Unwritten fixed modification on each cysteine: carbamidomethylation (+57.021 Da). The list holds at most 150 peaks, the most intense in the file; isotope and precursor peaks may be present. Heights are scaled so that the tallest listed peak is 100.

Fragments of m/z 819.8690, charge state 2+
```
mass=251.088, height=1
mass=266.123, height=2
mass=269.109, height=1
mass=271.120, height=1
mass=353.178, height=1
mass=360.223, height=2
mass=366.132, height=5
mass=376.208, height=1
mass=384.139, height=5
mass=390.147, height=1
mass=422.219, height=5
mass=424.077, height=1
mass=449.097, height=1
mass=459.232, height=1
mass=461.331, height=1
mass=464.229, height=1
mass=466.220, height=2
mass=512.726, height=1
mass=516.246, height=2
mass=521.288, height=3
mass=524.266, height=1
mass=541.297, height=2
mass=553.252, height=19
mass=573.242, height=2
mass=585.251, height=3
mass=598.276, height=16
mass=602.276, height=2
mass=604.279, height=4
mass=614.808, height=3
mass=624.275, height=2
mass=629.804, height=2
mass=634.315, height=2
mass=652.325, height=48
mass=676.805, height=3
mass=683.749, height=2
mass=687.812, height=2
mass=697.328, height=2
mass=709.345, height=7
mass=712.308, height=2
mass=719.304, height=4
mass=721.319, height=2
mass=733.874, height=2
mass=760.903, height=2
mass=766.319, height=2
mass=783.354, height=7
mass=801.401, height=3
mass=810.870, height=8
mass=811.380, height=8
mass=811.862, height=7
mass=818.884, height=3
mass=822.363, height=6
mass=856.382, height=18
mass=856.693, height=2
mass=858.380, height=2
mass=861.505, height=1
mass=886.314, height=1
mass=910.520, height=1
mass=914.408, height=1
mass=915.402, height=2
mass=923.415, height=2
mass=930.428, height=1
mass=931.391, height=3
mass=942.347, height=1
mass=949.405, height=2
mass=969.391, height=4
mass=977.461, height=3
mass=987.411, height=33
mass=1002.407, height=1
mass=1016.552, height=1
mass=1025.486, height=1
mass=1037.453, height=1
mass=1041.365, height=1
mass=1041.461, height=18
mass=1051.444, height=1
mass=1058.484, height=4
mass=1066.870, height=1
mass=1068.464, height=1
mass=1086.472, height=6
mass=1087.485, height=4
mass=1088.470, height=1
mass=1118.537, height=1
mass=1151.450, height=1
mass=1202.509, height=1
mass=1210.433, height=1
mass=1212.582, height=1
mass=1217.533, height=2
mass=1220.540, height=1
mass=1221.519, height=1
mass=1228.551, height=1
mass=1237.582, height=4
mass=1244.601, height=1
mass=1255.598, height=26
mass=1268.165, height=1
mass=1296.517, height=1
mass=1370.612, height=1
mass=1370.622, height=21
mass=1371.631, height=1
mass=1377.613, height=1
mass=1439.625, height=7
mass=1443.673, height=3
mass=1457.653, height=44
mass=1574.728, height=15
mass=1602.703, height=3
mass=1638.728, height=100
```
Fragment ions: 269.109 y2 | 384.139 y3 | 598.276 y4 | 783.354 y6 | 987.411 y8 | 1086.472 y9 | 1217.533 y10 | 266.123 b2 | 422.219 b4 | 553.252 b5 | 652.325 b6 | 709.345 b7 | 856.382 b8 | 1041.461 b10 | 1255.598 b11 | 1370.622 b12 | 1457.653 b13 | 366.132 y3-H2O | 766.319 y6-NH3 | 923.415 y8-CH4SO | 969.391 y8-H2O | 1068.464 y9-H2O | 634.315 b6-H2O | 977.461 b10-CH4SO | 512.726 b10-NH3^2 | 1237.582 b11-H2O | 676.805 b12-H2O^2 | 1439.625 b13-H2O | 810.870 p-H2O^2 | 1638.728 p | 390.147 internal GM[Oxidation]GQ | 1371.631 b12 isotope
First choice: HQGVMVGM[Oxidation]GQK[hydroxyisobutyryl]DSY 90%
Molecular formula: C68H107N19O24S2
Precursor mass error: +3.5 ppm
Explained intensity: 74%
Bonds covered: 10 of 13
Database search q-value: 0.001
Order taken from the database: H1-Q2, G3-V4, G9-Q10

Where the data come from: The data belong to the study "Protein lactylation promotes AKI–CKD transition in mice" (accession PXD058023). The sample originates from Mus musculus. Conditions of this sample: material: kidney. The peptides come from proteins digested with trypsin. Analysis was carried out on timsTOF Pro. These are deconvoluted peaks, so an ion of higher charge, the precursor included, can appear at its 1+ m/z.